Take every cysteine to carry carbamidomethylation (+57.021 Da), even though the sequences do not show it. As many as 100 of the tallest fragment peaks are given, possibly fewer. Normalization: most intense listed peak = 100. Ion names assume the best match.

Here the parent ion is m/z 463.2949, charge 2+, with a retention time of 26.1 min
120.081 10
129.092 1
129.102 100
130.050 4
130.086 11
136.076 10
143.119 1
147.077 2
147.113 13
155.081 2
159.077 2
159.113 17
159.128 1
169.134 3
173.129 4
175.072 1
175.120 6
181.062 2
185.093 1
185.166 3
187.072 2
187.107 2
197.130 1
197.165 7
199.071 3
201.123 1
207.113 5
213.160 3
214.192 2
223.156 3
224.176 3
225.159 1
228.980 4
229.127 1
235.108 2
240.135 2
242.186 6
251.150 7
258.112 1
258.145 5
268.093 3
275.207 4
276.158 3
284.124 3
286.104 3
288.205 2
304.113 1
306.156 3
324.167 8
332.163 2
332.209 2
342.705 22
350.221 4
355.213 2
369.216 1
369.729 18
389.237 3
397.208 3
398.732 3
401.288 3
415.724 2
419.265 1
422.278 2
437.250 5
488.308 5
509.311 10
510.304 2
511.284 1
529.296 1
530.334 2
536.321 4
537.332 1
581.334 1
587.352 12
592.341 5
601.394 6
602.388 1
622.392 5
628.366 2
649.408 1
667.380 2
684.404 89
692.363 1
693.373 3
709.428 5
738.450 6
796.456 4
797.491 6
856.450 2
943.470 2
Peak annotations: 684.40 y6 | 342.71 y6(2+) | 587.35 y5 | 797.49 y7 | 175.12 y1 | 242.19 b2 | 397.21 internal IPGE | 224.18 b2-H2O | 401.29 y3 | 284.12 internal PGE | 667.38 y6-NH3 | 214.19 a2 | 530.33 y4 | 288.21 y2 | 225.16 b2-NH3
Likeliest peptide: KIPGEIIR
How sure: very high, 99%
Mods: none | Intensity explained: 30% | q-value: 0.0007 | Observed mass: 924.575 Da | Residues the ladder does not order: none

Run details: Enzymatic digestion was performed using trypsin. Setup: Orbitrap Exploris 480, HCD.